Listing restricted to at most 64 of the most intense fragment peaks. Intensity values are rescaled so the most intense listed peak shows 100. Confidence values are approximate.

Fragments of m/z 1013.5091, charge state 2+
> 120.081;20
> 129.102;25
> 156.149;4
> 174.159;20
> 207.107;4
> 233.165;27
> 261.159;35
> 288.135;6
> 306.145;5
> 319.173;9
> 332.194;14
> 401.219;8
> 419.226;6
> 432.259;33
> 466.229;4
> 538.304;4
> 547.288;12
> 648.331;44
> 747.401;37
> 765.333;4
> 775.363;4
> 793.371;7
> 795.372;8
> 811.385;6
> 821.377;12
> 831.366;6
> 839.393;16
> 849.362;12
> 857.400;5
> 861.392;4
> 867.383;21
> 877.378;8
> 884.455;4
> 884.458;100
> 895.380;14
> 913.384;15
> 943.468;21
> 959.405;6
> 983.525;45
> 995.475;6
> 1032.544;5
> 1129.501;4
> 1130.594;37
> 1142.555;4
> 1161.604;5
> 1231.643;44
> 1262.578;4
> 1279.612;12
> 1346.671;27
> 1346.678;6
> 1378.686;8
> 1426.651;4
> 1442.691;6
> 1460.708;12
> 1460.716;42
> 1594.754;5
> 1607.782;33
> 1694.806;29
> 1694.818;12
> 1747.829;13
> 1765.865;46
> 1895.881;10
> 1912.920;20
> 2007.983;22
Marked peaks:
319.173,y3 +SGR
432.259,y4 +L
547.288,y5 +D
648.331,y6 +T
747.401,y7 +V
884.458,y8 +H
983.525,y9 +V
1130.594,y10 +F
1231.643,y11 +T
1346.671,y12 +D
1460.716,y13 +N
1607.782,y14 +F
1694.818,y15 +S
1765.865,y16 +A
1912.920,y17 +F
261.159,b2 +IF
332.194,b3 +A
419.226,b4 +S
795.372,b7 +FND
1142.555,b10 +TFV
1279.612,b11 +H
1378.686,b12 +V
1594.754,b14 +TD
1442.691,y13-H2O
839.393,y15-NH3^2+
1747.829,y16-H2O
1895.881,y17-NH3
401.219,b4-H2O
1262.578,b11-NH3
233.165,a2
288.135,int. FAS-H2O
306.145,int. FAS
120.081,immonium F
Assignment: IFASFNDTFVHVTDLSGR
Match confidence: 0.99
Monoisotopic mass: 2024.9956 Da
Intensity explained: 71%
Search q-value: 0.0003
Order not fixed by the main ion series: S16-R18

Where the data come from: Protease for the digest: trypsin.